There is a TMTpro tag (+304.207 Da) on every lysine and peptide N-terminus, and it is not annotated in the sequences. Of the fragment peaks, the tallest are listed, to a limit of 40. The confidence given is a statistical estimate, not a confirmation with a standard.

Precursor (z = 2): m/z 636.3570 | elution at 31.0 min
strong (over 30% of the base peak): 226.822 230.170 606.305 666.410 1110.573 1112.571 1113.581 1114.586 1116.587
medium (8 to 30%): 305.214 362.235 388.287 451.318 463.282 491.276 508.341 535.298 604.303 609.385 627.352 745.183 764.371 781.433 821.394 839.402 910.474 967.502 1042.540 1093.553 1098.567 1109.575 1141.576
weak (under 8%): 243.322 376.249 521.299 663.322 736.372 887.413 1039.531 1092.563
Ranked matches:
- GEN(+0.98)GTGK (99%)
Elemental formula: C41[13C]14H92N10[15N]4O19 | Calculated mass: 1270.7014 Da | Mass error: -1.6 ppm | Intensity explained: 35% | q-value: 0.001 | Precursor neutral mass: 1270.699 Da
Identified fragments:
451.32: y1
508.34: y2
609.39: y3
666.41: y4
781.43: y5
910.47: y6
362.24: b1
491.28: b2
606.31: b3
663.32: b4
764.37: b5
821.39: b6
463.28: a2
736.37: a5
627.35: p-H2O²⁺
305.21: whole tag

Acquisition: Enzymatic digestion was performed using trypsin. MS instrument: Orbitrap Fusion Lumos.